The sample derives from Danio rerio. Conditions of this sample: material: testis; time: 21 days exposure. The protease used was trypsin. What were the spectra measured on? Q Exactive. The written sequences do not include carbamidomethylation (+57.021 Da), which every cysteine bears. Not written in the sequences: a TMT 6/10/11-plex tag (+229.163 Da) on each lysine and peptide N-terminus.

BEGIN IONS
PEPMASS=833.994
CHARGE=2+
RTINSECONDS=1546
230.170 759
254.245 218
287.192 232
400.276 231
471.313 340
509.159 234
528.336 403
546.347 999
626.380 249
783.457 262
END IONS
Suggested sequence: GLAGPTGPLGAP(+15.99)GK (0.40)
Neutral mass: 1665.973 Da
Peak assignments: 230.170 tag ion, 287.192 b1, 400.276 b2, 471.313 b3, 528.336 b4, 546.347 y3, 783.457 b7